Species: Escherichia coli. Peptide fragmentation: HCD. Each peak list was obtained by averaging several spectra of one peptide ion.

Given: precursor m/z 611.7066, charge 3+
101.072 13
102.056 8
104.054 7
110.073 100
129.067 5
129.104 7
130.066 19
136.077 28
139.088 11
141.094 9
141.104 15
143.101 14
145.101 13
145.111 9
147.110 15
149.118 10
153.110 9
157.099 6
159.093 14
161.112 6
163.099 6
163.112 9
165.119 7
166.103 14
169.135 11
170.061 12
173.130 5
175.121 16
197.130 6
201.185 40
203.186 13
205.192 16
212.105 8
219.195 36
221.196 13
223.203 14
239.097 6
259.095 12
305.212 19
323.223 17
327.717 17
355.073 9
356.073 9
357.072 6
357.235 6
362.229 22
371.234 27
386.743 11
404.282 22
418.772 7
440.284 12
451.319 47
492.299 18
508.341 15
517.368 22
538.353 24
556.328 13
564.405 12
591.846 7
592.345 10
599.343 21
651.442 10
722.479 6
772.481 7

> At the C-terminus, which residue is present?
Residue: lysine (K).

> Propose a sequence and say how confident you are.
(+304.21)-VLHSLEQALSK(+304.21) [secure]

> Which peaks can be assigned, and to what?
- imm. Q, 101.072
- imm. E, 102.056
- imm. H, 110.073
- intact tag, 305.212
- b3++, 327.717
- b4-H2O++, 362.229
- b4++, 371.234
- b1, 404.282
- b5-H2O++, 418.772
- y1, 451.319
- b6++, 492.299
- b2, 517.368
- y2, 538.353
- b7++, 556.328
- b8++, 591.846
- y3, 651.442
- y4, 722.479